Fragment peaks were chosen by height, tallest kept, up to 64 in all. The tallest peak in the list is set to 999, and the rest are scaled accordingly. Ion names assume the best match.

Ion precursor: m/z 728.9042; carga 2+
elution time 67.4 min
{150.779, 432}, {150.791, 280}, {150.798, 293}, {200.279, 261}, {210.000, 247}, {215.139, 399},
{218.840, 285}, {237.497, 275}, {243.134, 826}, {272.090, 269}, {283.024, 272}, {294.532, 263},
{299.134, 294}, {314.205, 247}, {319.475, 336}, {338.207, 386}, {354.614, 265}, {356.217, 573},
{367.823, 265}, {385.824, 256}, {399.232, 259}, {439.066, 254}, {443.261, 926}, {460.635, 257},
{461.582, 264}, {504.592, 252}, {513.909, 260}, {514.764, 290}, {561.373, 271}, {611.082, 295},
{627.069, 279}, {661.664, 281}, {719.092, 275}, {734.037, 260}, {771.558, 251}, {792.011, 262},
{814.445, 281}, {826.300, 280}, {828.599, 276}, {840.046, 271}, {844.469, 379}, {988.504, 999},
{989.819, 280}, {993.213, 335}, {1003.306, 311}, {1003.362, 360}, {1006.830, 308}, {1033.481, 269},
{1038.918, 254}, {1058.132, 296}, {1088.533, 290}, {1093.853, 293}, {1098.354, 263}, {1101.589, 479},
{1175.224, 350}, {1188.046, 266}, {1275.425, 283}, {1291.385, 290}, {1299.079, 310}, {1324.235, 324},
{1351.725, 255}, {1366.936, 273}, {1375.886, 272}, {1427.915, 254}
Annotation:
- y5, 443.261
- y10, 814.445
- y12 +SS, 988.504
- y13 +L, 1101.589
- b2 +EL, 243.134
- b3 +L, 356.217
- b3-H2O, 338.207
- a2, 215.139
- internal LLS, 314.205
Top hit: ELLLSSSAAAAPGAAK
Assignment confidence: 90%
Lower-ranked matches: nothing close
Mods: none
Elemental formula: C63H109N17O22
Monoisotopic mass: 1455.7933 Da
Intensity explained: 25%
Source protein: Uncharacterized protein (CHLRE_01g022500v5, A8HPY0)
Observed mass: 1455.794 Da

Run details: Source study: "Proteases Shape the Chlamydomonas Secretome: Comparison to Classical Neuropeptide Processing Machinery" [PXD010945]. The specimen is from Chlamydomonas reinhardtii. Sample conditions: material: soluble secretome of mating gametes; extract: SDS-PAGE gel slice, tryptic digest. The digesting enzyme was trypsin. Data were collected on Orbitrap Fusion.